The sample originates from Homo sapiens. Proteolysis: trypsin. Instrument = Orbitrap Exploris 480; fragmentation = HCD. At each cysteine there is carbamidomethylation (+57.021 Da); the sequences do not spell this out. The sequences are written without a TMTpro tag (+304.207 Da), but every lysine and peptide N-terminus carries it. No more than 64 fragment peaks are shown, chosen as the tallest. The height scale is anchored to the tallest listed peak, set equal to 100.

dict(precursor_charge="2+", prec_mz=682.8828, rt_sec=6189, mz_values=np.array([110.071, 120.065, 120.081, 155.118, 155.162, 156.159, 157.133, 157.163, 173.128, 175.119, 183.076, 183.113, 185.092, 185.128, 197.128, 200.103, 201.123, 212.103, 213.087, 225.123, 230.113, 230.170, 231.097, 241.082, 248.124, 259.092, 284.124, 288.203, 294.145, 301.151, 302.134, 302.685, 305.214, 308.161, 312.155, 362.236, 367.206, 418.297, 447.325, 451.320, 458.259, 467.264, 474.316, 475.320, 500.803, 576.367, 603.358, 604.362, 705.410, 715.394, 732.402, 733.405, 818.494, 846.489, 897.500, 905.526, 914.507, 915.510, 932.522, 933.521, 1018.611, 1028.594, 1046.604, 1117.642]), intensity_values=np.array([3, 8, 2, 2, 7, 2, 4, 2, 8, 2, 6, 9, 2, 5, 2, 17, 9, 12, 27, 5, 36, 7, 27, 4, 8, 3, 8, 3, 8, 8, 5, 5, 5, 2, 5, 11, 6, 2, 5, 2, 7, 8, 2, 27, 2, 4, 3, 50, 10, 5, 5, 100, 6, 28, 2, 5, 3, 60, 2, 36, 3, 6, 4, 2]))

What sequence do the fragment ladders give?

Neutral mass 1363.751 Da (precursor m/z 682.8828, 2+).

The b ions, taken from the N-terminus, build up from a proton (1.007):
b1 362.236: +361.229 = G with the terminal +304.21
b2 475.320: +113.084 = L/I
b3 604.362: +129.042 = E
b4 733.405: +129.043 = E
b5 846.489: +113.084 = L/I
b6 933.521: +87.032 = S
b7 1046.604: +113.083 = L/I
b8 1117.642: +71.038 = A
From the final b ion to the full peptide (MH+, water subtracted): 229.11 = perhaps Q + T (order unknown)

Result: GLEELSLA{229.11}, incomplete where a mass is shown. L is written for L/I.

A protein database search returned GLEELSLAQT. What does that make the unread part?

229.11 = QT (calculated 229.106)
Peptide mass: 1363.752 Da (calculated).

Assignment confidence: 0.99
Peak annotations: 120.065: y1 | 248.124: y2 | 362.236: b1 | 475.320: b2 | 604.362: b3 | 733.405: b4 | 846.489: b5 | 933.521: b6 | 1046.604: b7 | 1117.642: b8 | 230.113: y2-H2O | 231.097: y2-NH3 | 301.151: y3-H2O | 302.134: y3-NH3 | 715.394: b4-H2O | 915.510: b6-H2O | 1028.594: b7-H2O | 447.325: a2 | 576.367: a3 | 705.410: a4 | 818.494: a5 | 905.526: a6 | 1018.611: a7 | 157.133: int(LA-CO) | 173.128: int(LS-CO) | 183.113: int(LS-H2O) | 185.128: int(LA) | 200.103: int(AQ) | 201.123: int(LS) | 241.082: int(EE-H2O) | 259.092: int(EE) | 305.214: cleaved tag